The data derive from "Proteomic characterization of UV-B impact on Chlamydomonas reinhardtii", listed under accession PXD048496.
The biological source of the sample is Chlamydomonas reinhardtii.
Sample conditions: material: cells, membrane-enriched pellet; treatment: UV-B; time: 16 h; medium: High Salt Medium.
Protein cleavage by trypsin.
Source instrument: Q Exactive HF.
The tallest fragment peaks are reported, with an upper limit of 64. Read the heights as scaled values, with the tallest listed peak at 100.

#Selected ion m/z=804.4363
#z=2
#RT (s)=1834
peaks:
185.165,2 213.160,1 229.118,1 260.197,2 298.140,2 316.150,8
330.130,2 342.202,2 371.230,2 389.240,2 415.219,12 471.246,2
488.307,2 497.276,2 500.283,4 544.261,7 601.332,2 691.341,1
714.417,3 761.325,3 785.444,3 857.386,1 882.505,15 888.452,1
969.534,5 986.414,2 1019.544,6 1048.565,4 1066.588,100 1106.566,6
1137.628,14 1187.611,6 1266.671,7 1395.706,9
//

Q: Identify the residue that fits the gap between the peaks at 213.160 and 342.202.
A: Observed difference: 129.042. Matching residue: glutamate (E). Residue mass: 129.043.

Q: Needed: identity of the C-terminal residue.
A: Arginine, R.

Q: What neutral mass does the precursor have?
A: From (m/z − 1.00728) × 2 we get 1606.858 Da.

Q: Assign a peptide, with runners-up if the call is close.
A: LVEEAPSPALTPEVR - firm

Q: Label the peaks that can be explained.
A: a2 = 185.17, b2 = 213.16, internal-VE = 229.12, internal-EAP = 298.14, internal-EEA = 330.13, b3 = 342.20, b4 = 471.25, y4 = 500.28, y5 = 601.33, y6 = 714.42, y7 = 785.44, y8 = 882.51, y9 = 969.53, y10 = 1066.59, y11 = 1137.63, y12 = 1266.67, y13 = 1395.71

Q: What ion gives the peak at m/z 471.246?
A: m/z 471.246 represents b4, namely the first 4 residues (LVEE), charge 1+.

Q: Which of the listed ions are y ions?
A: y4, y5, y6, y7, y8, y9, y10, y11, y12 and y13.

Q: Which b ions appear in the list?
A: b2, b3 and b4.